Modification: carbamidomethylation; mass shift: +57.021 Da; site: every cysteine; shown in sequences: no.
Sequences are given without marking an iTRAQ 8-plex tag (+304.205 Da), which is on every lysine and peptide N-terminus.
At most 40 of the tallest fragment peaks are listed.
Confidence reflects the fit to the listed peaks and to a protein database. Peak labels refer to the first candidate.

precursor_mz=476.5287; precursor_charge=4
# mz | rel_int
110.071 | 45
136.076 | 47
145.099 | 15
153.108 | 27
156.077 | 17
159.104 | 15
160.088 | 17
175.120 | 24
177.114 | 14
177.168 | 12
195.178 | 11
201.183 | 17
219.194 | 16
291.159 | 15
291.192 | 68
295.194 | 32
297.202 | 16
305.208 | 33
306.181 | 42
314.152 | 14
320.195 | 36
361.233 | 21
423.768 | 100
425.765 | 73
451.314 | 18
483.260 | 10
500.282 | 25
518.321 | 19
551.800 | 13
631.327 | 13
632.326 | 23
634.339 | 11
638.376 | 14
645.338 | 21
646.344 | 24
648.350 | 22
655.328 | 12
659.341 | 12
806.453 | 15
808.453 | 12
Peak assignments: y1 (175.120), y3++ (361.233), y5++ (483.260), y6++ (551.800), b2 (518.321), imm H (110.071)
Proposed peptide: VNLAVHEDKNR
Estimated confidence: 90%
Runners-up: none
PTMs: only the fixed ones; Molecular formula: C68[13C]14H139N25[15N]2O24; Precursor mass error: -2.1 ppm; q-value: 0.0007; Species: Penaeus vannamei; Order not shown by the fragments: V1-N2, L3-V5, E7-D8, K9-N10

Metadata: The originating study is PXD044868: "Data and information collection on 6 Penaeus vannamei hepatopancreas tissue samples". Material from Penaeus vannamei was analysed. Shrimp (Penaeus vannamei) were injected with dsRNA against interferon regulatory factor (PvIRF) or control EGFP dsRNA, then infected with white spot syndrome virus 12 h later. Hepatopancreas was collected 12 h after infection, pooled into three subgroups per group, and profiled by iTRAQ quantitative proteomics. Recorded for this sample: material: hepatopancreas; treatment: white spot syndrome virus infection; time: 12 h post infection. Protease used: trypsin. The data come from Q Exactive HF.